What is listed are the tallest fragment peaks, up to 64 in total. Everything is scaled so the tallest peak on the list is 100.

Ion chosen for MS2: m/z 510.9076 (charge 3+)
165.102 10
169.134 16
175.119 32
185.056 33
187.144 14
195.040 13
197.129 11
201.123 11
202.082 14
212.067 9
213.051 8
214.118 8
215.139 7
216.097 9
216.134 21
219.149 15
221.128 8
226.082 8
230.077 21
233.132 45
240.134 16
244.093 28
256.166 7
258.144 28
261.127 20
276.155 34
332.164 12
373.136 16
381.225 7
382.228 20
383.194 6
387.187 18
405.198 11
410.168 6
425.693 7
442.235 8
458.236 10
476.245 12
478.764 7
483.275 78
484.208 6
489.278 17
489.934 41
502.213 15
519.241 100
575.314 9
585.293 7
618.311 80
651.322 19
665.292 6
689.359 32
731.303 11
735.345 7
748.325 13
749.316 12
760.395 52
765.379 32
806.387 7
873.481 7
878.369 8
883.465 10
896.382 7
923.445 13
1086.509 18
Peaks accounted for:
| m/z | ion |
|---|---|
| 276.16 | y2 |
| 405.20 | y3 |
| 519.24 | y4 |
| 618.31 | y5 |
| 765.38 | y6 |
| 383.19 | y6^2 |
| 923.45 | y8 |
| 1086.51 | y9 |
| 651.32 | y11^2 |
| 230.08 | b2 |
| 665.29 | b6 |
| 258.14 | y2-H2O |
| 387.19 | y3-H2O |
| 502.21 | y4-NH3 |
| 212.07 | b2-H2O |
| 213.05 | b2-NH3 |
| 748.33 | b7-H2O |
| 749.32 | b7-NH3 |
| 896.38 | b8-NH3 |
| 202.08 | a2 |
| 373.14 | NEE internal |
Suggested sequence: DNSKYGTFVNEEK
Assignment confidence: 0.99
Mods: none | Calculated mass: 1529.6998 Da | Error: +0.8 ppm | Share of listed intensity explained: 40% | Species: Homo sapiens | Neutral mass: 1529.701 Da

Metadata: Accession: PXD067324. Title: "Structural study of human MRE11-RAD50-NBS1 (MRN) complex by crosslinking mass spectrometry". This sample is of Homo sapiens origin. Enzyme used for proteolysis: trypsin. Measured on Orbitrap Exploris 480. Charge deconvolution was applied to those fragments whose charge was readable.